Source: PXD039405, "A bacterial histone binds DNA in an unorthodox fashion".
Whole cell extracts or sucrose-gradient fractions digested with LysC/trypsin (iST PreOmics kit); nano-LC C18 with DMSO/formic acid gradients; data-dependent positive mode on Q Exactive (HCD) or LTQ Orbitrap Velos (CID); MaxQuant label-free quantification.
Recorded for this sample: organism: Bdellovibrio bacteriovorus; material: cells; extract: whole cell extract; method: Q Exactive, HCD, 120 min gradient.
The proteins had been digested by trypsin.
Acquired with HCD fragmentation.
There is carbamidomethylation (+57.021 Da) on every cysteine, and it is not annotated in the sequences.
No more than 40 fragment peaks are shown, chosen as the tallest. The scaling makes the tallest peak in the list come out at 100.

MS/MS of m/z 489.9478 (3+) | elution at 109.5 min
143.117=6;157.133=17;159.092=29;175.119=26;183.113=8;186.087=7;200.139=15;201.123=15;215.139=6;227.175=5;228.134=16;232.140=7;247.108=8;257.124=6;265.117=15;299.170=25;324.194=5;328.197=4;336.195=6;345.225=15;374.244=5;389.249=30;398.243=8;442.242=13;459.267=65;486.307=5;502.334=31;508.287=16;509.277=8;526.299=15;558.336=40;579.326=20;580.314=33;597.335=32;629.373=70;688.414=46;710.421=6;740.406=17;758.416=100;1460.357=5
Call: QVLGQAIEAVNLGR
How sure: 99%
Elemental formula: C63H110N20O20 | Monoisotopic mass: 1466.8205 Da | Matched intensity: 71% | Protein: Inositol-1-monophosphatase (B9G79_02775, A0A1Z3N521) | Residues: 12-25 | Species: Bdellovibrio bacteriovorus
Peak annotations:
  758.416 y7
  629.373 y6
  459.267 y4
  558.336 y5
  580.314 b6-NH3
  597.335 b6
  175.119 y1
  299.170 internal-LGQ
  579.326 b6-H2O
  740.406 y7-H2O
  508.287 b5-H2O
  228.134 b2
  345.225 y3
  526.299 b5
  200.139 a2
  442.242 y4-NH3
  509.277 b5-NH3
  398.243 b4
  232.140 y2
  186.087 internal-GQ
  710.421 b7
  257.124 internal-GQA
  324.194 b3-NH3
  328.197 y3-NH3